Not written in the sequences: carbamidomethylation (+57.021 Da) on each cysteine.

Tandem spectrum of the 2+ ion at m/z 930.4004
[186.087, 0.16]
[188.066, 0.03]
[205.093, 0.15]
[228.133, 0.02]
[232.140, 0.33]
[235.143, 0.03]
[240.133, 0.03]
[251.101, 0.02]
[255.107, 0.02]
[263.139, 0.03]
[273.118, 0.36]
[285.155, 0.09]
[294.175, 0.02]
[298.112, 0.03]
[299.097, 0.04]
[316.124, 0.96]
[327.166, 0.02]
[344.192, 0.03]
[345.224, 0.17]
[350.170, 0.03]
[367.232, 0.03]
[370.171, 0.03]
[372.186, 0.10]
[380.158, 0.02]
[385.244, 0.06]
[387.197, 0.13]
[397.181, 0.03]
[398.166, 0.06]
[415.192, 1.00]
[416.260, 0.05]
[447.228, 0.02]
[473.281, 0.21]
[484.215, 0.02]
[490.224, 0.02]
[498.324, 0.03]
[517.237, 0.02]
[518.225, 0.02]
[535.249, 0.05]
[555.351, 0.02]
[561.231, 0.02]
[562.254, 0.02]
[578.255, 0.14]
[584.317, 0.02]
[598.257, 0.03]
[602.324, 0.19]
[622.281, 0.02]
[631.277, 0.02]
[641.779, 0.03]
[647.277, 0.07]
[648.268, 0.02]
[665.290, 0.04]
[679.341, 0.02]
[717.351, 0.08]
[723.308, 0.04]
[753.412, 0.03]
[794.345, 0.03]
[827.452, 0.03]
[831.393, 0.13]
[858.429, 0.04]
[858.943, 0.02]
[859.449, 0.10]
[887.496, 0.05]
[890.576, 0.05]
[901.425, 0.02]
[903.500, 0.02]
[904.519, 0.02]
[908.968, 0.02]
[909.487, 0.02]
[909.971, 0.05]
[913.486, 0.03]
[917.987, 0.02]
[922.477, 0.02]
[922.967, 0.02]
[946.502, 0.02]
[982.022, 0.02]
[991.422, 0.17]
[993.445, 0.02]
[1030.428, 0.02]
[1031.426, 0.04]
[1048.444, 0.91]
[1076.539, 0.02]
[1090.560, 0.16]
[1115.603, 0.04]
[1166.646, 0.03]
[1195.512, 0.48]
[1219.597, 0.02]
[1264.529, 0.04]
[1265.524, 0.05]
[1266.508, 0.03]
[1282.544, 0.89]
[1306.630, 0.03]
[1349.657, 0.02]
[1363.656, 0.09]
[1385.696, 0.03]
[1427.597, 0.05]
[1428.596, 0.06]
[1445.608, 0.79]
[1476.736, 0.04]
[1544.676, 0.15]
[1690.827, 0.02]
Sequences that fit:
- [Carbamyl]-SGQVYSFGCNDEGALGR, 0.99
Mods: carbamylation on the N-terminus
Formula: C76H114N24O29S
Theoretical neutral mass: 1858.7904 Da
Precursor error: -2.2 ppm
Matched intensity: 77%
Precursor neutral mass: 1858.786 Da
Order not fixed by the main ion series: S1-G2, G16-R17
What each peak is: 186.087 [int GQ], 188.066 [b2], 228.133 [int QV], 232.140 [y2], 235.143 [int VY-CO], 251.101 [int YS], 263.139 [int VY], 285.155 [int GQV], 298.112 [b3-H2O], 299.097 [b3-NH3], 316.124 [b3], 345.224 [y3], 350.170 [int VYS], 387.197 [a4], 397.181 [b4-H2O], 398.166 [b4-NH3], 415.192 [b4], 416.260 [y4], 473.281 [y5], 561.231 [b5-NH3], 578.255 [b5], 584.317 [y6-H2O], 598.257 [y11^2+], 602.324 [y6], 641.779 [y12^2+], 647.277 [b6-H2O], 665.290 [b6], 717.351 [y7], 723.308 [y13^2+], 794.345 [b7-H2O], 831.393 [y8], 991.422 [y9], 1030.428 [y10-H2O], 1031.426 [y10-NH3], 1048.444 [y10], 1195.512 [y11], 1264.529 [y12-H2O], 1265.524 [y12-NH3], 1282.544 [y12], 1427.597 [y13-H2O], 1428.596 [y13-H2O isotope], 1445.608 [y13], 1544.676 [y14]

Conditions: Sample from Homo sapiens. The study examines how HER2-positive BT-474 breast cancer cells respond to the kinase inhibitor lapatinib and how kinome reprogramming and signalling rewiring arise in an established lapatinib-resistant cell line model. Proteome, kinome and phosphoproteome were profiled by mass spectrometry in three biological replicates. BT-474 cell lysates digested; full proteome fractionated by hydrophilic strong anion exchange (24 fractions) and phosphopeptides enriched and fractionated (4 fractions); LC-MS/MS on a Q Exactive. Peptides were produced with trypsin as the protease. Fragmented using HCD.